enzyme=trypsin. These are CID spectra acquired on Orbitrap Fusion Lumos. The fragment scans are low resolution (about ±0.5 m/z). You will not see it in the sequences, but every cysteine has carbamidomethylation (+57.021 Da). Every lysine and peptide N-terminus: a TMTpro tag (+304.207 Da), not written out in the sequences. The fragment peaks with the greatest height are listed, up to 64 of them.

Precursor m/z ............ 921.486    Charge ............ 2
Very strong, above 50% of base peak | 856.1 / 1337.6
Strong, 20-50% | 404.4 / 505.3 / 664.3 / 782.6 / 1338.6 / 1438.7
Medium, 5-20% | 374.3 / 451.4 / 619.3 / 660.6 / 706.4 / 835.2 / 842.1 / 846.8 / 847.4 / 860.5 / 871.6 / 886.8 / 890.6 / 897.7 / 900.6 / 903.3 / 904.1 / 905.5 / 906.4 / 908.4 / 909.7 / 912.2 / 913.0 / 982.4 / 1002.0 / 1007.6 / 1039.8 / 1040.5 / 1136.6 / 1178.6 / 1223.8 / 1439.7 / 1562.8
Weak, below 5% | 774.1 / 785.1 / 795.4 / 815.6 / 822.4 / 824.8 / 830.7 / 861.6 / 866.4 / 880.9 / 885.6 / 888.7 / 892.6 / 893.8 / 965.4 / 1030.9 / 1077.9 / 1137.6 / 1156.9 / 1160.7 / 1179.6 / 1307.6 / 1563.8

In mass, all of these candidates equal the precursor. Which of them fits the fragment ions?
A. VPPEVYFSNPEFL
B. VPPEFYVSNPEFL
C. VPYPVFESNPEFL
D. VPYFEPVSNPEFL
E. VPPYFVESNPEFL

Option C.

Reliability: 99%
Fragment ions: y4 505.3, y5 619.3, y6 706.4, y8 982.4, y10 1178.6, y12 1438.7, b1 404.4, b3 664.3, b5 860.5, b6 1007.6, b7 1136.6, b8 1223.8, b9 1337.6, b11 1563.8, y8-17 965.4, y10-18 1160.7, b5 isotope 861.6, b7 isotope 1137.6, y10 isotope 1179.6, b9 isotope 1338.6, y12 isotope 1439.7